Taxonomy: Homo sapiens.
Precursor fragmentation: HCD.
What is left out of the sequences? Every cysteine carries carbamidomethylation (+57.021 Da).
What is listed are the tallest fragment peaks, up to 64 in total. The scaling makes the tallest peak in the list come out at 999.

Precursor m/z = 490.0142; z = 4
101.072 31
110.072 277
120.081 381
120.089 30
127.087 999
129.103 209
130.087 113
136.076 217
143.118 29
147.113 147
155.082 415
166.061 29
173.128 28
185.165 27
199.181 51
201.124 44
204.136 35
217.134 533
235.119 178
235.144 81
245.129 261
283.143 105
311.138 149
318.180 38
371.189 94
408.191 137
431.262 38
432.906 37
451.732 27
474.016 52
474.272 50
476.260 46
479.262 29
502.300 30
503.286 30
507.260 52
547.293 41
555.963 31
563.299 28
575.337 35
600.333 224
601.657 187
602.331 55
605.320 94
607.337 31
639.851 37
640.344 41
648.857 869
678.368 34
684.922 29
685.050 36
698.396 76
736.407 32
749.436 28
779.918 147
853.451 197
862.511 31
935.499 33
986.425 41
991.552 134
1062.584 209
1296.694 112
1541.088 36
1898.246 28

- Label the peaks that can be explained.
  y1 +K	147.113
y2 +G	204.136
y6	749.436
y7 +I	862.511
y8 +E	991.552
y9 +A	1062.584
y10^2+ +H	600.333
y11 +P	1296.694
y11^2+	648.857
y11^3+	432.906
y12^2+ +V	698.396
y13^2+ +Y	779.918
y14^2+ +F	853.451
y15^3+ +P	601.657
b2 +GP	155.082
y1-H2O	129.103
y1-NH3	130.087
y11-H2O^2+	639.851
y11-NH3^2+	640.344
a2	127.087
internal PF-CO	217.134
internal PH	235.119
internal PF	245.129
internal FY-CO	283.143
internal FY	311.138
internal LFG	318.180
internal PFY	408.191
internal PFYV	507.260
Imm-H	110.072
Imm-F	120.081
Imm-Y	136.076

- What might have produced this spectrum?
  GPPFYVPHAEIERLFGK (99%)

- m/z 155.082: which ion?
  Ion b2 is the peak at m/z 155.082: the first 2 residues (GP), charge 1+.

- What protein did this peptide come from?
  Thiopurine S-methyltransferase (TPMT, P51580), residues 194 to 210.

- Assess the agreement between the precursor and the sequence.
  Calculated m/z 490.0137 implies an error of +1.0 ppm.